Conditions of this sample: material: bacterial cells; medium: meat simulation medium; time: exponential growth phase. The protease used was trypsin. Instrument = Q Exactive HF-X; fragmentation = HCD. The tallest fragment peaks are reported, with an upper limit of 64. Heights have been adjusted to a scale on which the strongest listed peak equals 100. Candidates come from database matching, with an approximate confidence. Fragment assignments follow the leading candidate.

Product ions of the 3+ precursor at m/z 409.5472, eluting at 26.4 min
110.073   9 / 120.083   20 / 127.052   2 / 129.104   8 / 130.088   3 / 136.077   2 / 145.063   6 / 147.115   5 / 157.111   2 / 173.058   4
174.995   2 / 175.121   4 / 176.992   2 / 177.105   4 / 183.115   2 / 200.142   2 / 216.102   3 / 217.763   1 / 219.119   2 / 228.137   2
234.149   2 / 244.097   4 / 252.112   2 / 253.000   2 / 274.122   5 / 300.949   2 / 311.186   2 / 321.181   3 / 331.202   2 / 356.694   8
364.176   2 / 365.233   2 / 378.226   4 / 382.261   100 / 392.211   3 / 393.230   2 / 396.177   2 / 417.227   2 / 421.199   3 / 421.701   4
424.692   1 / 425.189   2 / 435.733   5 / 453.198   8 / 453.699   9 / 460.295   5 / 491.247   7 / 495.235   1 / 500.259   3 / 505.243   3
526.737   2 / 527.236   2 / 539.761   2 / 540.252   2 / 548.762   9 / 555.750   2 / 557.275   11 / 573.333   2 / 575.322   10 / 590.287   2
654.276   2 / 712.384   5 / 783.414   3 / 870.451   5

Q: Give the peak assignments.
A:
175.121,y1+ +R
460.295,y4+ +ATL
575.322,y5+ +D
712.384,y6+ +H
356.694,y6++
783.414,y7+ +A
392.211,y7++
870.451,y8+ +S
435.733,y8++
500.259,y9++ +E
557.275,y10++ +N
228.137,b2+ +IN
157.111,y1-H2O+
491.247,y9-H2O++
548.762,y10-NH3++
200.142,a2+
110.073,imm. H

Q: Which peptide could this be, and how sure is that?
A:
1. INESAHDATLR, probability 0.99

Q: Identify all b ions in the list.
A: b2.

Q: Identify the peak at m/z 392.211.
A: mz=392.211; ion=y7++; description=the last 7 residues (AHDATLR), charge 2+

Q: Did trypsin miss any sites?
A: None present.

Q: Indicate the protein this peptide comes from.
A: NUDIX hydrolase (KII88_05195, A0AB35G024, Leuconostoc gelidum), residues 52 to 62; the same sequence is also encoded elsewhere (other genes: 2).